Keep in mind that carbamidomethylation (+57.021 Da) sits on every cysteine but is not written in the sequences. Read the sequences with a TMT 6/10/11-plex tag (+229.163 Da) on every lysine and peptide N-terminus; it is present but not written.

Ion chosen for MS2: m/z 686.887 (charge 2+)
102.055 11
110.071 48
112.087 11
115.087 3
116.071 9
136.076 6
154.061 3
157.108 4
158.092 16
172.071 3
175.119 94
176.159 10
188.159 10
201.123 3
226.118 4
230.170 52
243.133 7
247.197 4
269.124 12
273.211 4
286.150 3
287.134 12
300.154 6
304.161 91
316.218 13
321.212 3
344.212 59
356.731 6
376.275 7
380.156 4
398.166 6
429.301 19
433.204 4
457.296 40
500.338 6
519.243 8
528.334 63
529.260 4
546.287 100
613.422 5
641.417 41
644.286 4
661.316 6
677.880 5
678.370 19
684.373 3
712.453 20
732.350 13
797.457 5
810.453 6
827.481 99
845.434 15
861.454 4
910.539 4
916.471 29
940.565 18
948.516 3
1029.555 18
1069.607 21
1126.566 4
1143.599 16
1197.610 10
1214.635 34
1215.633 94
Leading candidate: NLAIADLEER (confidence 99%)
Formula: C56[13C]4H102N15[15N]O20; Monoisotopic mass: 1371.7561 Da; From protein: Uncharacterized protein (NEMVEDRAFT_v1g112390, A7SBN4); Position in protein: 313-322; Neutral mass: 1371.759 Da; Order not shown by the fragments: none
Annotated peaks: {"175.119": "y1", "304.161": "y2", "433.204": "y3", "546.287": "y4", "661.316": "y5", "732.350": "y6", "845.434": "y7", "916.471": "y8", "1029.555": "y9", "344.212": "b1", "457.296": "b2", "528.334": "b3", "641.417": "b4", "712.453": "b5", "827.481": "b6", "940.565": "b7", "1069.607": "b8", "157.108": "y1-H2O", "158.092": "y1-NH3", "286.150": "y2-H2O", "287.134": "y2-NH3", "529.260": "y4-NH3", "644.286": "y5-NH3", "810.453": "b6-NH3", "316.218": "a1", "429.301": "a2", "500.338": "a3", "613.422": "a4", "677.880": "precursor-H2O^2+", "678.370": "precursor-NH3^2+", "243.133": "LE internal", "300.154": "IAD internal", "102.055": "imm E", "112.087": "imm R-NH3", "230.170": "intact tag"}

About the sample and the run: The biological source of the sample is Nematostella vectensis. Digest: trypsin. The instrument used was Q Exactive.